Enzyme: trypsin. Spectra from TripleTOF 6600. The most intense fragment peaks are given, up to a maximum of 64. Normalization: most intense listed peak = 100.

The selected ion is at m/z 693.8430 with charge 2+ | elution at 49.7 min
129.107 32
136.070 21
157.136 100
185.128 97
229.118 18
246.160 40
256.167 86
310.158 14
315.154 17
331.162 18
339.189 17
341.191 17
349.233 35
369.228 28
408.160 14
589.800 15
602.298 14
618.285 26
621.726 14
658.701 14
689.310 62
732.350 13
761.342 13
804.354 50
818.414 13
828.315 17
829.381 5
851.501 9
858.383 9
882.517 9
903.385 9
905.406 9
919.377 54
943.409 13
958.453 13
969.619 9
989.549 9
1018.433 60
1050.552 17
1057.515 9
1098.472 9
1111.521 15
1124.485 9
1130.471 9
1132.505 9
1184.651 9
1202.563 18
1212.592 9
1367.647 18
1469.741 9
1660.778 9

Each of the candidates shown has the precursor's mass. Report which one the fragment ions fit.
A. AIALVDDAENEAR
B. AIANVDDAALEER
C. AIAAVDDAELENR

Final answer: A, AIALVDDAENEAR. Ion types: b and y; matched: 10 for A, 4 for B and 4 for C.

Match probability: 99%
Annotation:
- 157.14: a2
- 185.13: b2
- 246.16: y2
- 256.17: b3
- 618.29: y5
- 689.31: y6
- 804.35: y7
- 919.38: y8
- 1018.43: y9
- 1202.56: y11
- 1212.59: b12